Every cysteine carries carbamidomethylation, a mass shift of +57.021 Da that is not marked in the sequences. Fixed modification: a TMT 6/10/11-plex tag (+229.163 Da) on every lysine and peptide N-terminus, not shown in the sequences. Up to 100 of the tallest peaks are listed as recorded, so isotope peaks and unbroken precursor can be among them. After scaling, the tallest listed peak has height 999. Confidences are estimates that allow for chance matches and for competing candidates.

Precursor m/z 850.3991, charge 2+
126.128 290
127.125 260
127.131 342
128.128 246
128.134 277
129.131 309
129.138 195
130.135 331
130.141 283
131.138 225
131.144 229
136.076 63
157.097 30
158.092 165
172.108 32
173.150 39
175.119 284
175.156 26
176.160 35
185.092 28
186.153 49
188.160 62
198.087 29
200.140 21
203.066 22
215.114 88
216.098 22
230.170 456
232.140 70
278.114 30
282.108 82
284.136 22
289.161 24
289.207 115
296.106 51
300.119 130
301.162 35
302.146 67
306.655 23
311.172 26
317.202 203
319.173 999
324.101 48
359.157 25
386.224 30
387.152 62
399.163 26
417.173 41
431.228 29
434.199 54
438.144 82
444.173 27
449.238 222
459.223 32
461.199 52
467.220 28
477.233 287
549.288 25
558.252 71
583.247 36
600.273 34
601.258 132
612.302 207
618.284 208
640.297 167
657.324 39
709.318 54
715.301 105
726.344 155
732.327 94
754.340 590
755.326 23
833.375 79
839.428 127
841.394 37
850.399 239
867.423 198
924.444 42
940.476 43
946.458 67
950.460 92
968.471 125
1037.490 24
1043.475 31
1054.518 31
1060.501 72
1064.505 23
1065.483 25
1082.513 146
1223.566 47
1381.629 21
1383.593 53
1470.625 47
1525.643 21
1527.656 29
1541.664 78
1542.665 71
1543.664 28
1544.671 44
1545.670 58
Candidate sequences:
1) SCYNLTNPSDSGR | high, 99%
Elemental formula: C66[13C]4H111N20[15N]O26S | Mass error: +0.1 ppm | Share of listed intensity explained: 89% | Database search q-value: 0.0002 | Source protein: Tetratricopeptide repeat protein 7B (Ttc7b, A0A8I6A7F1) | Organism: Rattus norvegicus | Precursor neutral mass: 1698.784 Da | Stretches of unproven order: P8-S9
Marked peaks: 126.128 (tag reporter); 127.125 (tag reporter); 127.131 (tag reporter); 128.128 (tag reporter); 128.134 (tag reporter); 129.131 (tag reporter); 129.138 (tag reporter); 130.135 (tag reporter); 130.141 (tag reporter); 131.138 (tag reporter); 131.144 (tag reporter); 136.076 (imm. Y); 157.097 (int. PS-CO); 158.092 (y1-NH3); 175.119 (y1); 185.092 (int. PS); 198.087 (int. TN-H2O); 203.066 (int. SD); 215.114 (y2-NH3); 216.098 (int. TN); 230.170 (whole tag); 232.140 (y2); 278.114 (int. YN); 282.108 (int. PSD-H2O); 289.207 (a1); 296.106 (int. CY-CO); 300.119 (int. PSD); 301.162 (y3-H2O); 302.146 (y3-NH3); 317.202 (b1); 319.173 (y3); 324.101 (int. CY); 387.152 (int. PSDS); 417.173 (y4-NH3); 434.199 (y4); 438.144 (int. CYN); 444.173 (int. PSDSG); 449.238 (a2); 459.223 (b2-H2O); 477.233 (b2); 600.273 (y6-H2O); 601.258 (y6-NH3); 612.302 (a3); 618.284 (y6); 640.297 (b3); 715.301 (y7-NH3); 726.344 (a4); 732.327 (y7); 754.340 (b4); 833.375 (y8); 839.428 (a5); 841.394 (prec-H2O²⁺); 850.399 (prec²⁺); 867.423 (b5); 940.476 (a6); 946.458 (y9); 950.460 (b6-H2O); 968.471 (b6); 1043.475 (y10-NH3); 1054.518 (a7); 1060.501 (y10); 1064.505 (b7-H2O); 1065.483 (b7-NH3); 1082.513 (b7); 1223.566 (y11); 1381.629 (b10); 1383.593 (y12)

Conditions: Sampled organism(s): Rattus norvegicus. The sample: material: whole brain. The peptides come from proteins digested with trypsin. Recorded with HCD fragmentation (instrument: Orbitrap Fusion).